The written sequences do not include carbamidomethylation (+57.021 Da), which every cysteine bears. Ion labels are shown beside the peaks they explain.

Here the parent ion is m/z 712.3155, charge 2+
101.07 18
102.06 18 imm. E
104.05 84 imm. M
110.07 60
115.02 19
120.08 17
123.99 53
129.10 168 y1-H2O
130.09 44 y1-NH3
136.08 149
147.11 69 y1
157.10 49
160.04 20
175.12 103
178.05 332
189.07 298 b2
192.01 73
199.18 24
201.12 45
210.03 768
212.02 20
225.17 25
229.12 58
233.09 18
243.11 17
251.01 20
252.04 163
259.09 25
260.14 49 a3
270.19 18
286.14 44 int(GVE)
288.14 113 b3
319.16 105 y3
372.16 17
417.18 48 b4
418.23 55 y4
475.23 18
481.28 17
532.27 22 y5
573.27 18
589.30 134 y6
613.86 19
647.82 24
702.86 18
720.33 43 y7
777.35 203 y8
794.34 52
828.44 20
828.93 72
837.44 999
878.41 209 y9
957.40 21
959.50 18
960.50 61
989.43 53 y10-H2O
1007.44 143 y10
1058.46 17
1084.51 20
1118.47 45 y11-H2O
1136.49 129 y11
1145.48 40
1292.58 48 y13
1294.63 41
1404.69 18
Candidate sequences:
#1 MGVEETGMGNVGDK, probability 0.99
Molecular formula: C56H94N16O23S2
Calculated mass: 1422.6119 Da
Error: +3.2 ppm
Bonds covered: 12 of 13
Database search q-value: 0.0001
Neutral mass: 1422.616 Da
Order not fixed by the main ion series: G12-D13

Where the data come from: Proteins co-extracted from frozen feces (Qiagen AllPrep, APP buffer precipitation); 1 µg run into one SDS gel band, in-gel reduction, alkylation and trypsin digestion; nanoLC-MS/MS with a 120 min gradient on a Q Exactive HF, data-dependent top-10. Sample conditions: organism: human gut metagenome; material: feces; clinical group: healthy; extract: protein fraction from sequential DNA/RNA/protein extraction, in-gel tryptic digest. Proteolysis: trypsin. Instrument used: Q Exactive HF.